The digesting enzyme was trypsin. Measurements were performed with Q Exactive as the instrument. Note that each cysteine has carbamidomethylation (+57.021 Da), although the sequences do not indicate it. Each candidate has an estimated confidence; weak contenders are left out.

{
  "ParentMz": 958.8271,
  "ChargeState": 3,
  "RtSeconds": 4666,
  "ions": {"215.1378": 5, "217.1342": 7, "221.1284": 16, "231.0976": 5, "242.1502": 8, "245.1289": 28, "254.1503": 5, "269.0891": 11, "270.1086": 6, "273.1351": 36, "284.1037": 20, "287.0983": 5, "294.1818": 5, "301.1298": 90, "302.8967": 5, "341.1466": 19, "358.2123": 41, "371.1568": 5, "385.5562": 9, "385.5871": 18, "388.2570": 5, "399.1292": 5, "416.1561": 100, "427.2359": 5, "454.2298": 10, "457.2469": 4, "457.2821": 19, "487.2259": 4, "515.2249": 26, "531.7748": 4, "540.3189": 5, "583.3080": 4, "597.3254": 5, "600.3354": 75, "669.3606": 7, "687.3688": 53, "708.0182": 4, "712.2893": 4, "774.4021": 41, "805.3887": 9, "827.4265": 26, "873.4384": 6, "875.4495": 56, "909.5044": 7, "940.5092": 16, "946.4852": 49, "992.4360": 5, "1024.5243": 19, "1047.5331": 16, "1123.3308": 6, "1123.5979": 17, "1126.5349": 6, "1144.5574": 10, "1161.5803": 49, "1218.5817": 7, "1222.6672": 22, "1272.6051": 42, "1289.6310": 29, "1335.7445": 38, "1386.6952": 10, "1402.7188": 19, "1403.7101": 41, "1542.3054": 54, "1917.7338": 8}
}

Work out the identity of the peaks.
388.2570 → y3
600.3354 → y5
687.3688 → y6
774.4021 → y7
875.4495 → y8
946.4852 → y9
1047.5331 → y10
1161.5803 → y11
1289.6310 → y12
1402.7188 → y13
301.1298 → b2
416.1561 → b3
515.2249 → b4
583.3080 → y5-NH3
669.3606 → y6-H2O
1144.5574 → y11-NH3
1272.6051 → y12-NH3
284.1037 → b2-NH3
399.1292 → b3-NH3
273.1351 → a2
215.1378 → internal-TI
217.1342 → internal-PF-CO
231.0976 → internal-TE
242.1502 → internal-IQ
245.1289 → internal-PF
341.1466 → internal-PDQ
358.2123 → internal-PFI
454.2298 → internal-PDQI
457.2821 → internal-VPFI

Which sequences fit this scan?
NWDVPFIVTEGTIIQNTATSSPDQIK
Certainty: confident, 99%

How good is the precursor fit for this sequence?
Calculated m/z: 958.8222; error: +5.1 ppm.

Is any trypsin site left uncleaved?
Zero missed sites.

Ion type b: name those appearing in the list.
b2, b3 and b4.

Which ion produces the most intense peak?
m/z 416.1561 is identified as b3, representing the first 3 residues (NWD), charge 1+.